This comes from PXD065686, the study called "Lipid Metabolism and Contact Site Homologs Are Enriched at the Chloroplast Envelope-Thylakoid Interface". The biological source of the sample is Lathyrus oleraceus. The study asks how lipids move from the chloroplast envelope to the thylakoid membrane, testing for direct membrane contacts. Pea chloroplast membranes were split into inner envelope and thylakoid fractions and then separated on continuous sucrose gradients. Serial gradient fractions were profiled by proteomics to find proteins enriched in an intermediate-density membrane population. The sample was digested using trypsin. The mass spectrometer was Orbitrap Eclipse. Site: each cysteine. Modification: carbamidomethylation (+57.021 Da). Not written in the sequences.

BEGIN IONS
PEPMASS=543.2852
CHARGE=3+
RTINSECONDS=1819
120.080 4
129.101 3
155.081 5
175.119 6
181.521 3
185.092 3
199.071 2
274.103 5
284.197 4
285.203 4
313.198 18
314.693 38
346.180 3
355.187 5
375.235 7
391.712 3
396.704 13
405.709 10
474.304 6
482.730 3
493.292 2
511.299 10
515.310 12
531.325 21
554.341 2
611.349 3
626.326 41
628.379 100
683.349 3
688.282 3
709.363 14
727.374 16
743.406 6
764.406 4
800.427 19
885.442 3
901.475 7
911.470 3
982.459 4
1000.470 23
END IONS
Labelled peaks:
y1 +R: 175.119
y3 +TV: 375.235
y4 +V: 474.304
y5 +G: 531.325
y6 +P: 628.379
y6++: 314.693
y7 +D: 743.406
y8 +G: 800.427
y9 +T: 901.475
b3 +RGV: 313.198
b5 +PT: 511.299
b6 +D: 626.326
b7 +T: 727.374
b9 +TG: 885.442
b10 +D: 1000.470
y6-NH3: 611.349
y8-H2O++: 391.712
b5-H2O: 493.292
b7-H2O: 709.363
b7-H2O++: 355.187
b8-H2O++: 405.709
b10-H2O: 982.459
a3: 285.203
internal PG: 155.081
internal TGD: 274.103
Interpretation: RGVPTDTTGDPGVTVR 99%
Modified residues: none | Chemical formula: C67H114N22O25 | Monoisotopic mass: 1626.8325 Da | Share of listed intensity explained: 85% | Cleavages seen: 11 of 15 | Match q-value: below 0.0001 | Source protein: Long chain acyl-CoA synthetase 9 (KIW84_061175, A0A9D5A3T3) | Location: 26-41